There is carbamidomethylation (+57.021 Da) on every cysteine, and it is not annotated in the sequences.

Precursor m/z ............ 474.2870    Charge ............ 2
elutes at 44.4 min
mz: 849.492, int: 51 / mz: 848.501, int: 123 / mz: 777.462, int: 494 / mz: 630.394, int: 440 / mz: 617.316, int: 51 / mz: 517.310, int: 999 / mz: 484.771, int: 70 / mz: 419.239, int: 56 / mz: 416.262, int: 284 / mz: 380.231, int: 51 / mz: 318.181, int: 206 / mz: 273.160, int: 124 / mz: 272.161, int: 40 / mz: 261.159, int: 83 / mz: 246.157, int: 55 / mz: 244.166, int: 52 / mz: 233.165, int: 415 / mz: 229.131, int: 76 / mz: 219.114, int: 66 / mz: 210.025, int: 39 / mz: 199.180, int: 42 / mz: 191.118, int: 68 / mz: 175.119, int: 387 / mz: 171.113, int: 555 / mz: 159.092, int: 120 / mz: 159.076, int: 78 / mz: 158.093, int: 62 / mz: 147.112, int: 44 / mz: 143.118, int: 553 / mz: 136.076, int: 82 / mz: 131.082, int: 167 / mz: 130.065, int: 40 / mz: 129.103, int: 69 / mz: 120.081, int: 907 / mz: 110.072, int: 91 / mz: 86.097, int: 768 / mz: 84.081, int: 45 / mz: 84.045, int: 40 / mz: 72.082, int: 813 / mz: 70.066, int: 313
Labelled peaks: 175.12 y1, 246.16 y2, 416.26 y4, 517.31 y5, 630.39 y6, 777.46 y7, 848.50 y8, 171.11 b2, 318.18 b3, 158.09 y1-NH3, 229.13 y2-NH3, 380.23 y7-H2O++, 143.12 a2, 131.08 TG-CO internal, 159.08 TG internal, 191.12 AF-CO internal, 219.11 AF internal, 233.17 FI-CO internal, 261.16 FI internal, 272.16 ITG internal, 72.08 V immonium, 86.10 L/I immonium, 120.08 F immonium
Hits:
1. VAFITGIAR: 99%
Formula: C44H74N12O11
Protein: Oxidoreductase, short-chain alcohol dehydrogenase family (FRAAL4710, Q0RGN6)
Residues: 14-22
Neutral mass: 946.559 Da
Order taken from the database: G6-I7

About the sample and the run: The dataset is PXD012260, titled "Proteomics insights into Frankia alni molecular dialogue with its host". The biological material was derived from Frankia alni ACN14a. Recorded for this sample: strain: ACN14a. The sample was digested using trypsin. MS/MS acquired on Q Exactive.